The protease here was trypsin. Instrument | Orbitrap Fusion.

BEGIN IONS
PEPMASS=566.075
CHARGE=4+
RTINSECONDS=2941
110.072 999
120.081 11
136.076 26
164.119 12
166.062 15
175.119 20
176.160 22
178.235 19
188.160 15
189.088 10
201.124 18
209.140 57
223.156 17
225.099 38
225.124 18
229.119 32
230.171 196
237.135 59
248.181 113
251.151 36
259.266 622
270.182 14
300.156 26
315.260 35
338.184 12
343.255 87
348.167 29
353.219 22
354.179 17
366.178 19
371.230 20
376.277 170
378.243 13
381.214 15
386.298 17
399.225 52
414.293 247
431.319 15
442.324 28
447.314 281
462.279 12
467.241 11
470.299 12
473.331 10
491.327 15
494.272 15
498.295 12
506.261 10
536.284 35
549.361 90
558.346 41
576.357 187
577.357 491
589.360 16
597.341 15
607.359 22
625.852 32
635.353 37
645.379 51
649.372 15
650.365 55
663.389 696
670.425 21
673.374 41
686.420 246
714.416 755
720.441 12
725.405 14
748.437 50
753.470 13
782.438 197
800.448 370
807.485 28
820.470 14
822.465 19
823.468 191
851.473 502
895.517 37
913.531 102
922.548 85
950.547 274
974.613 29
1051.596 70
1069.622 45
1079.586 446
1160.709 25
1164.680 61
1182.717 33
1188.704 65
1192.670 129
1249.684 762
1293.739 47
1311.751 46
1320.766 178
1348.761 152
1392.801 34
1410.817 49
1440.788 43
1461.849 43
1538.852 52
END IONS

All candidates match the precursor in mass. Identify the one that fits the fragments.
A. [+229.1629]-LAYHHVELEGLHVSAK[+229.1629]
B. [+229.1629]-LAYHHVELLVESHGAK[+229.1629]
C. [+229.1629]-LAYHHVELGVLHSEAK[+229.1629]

[+229.1629]-LAYHHVELGVLHSEAK[+229.1629] (C). b and y ions with a match: 14 for A, 14 for B and 21 for C.

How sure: 0.99
Fragment ions: 376.277 is y1 | 447.314 is y2 | 576.357 is y3 | 663.389 is y4 | 800.448 is y5 | 913.531 is y6 | 1069.622 is y8 | 1182.717 is y9 | 1311.751 is y10 | 1410.817 is y11 | 343.255 is b1 | 414.293 is b2 | 577.357 is b3 | 714.416 is b4 | 851.473 is b5 | 950.547 is b6 | 1079.586 is b7 | 1192.670 is b8 | 1249.684 is b9 | 1348.761 is b10 | 1461.849 is b11 | 558.346 is y3-H2O | 645.379 is y4-H2O | 782.438 is y5-H2O | 895.517 is y6-H2O | 498.295 is y7-NH3^2 | 1293.739 is y10-H2O | 1392.801 is y11-H2O | 315.260 is a1 | 386.298 is a2 | 549.361 is a3 | 686.420 is a4 | 922.548 is a6 | 1051.596 is a7 | 1164.680 is a8 | 1320.766 is a10 | 201.124 is internal-VE-CO | 209.140 is internal-HV-CO | 223.156 is internal-LH-CO | 225.099 is internal-HS | 229.119 is internal-VE | 237.135 is internal-HV | 251.151 is internal-LH | 270.182 is internal-LGV | 300.156 is internal-ELG | 338.184 is internal-LHS | 348.167 is internal-HVE-H2O | 366.178 is internal-HVE | 399.225 is internal-VELG | 110.072 is Imm-H | 136.076 is Imm-Y | 230.171 is whole tag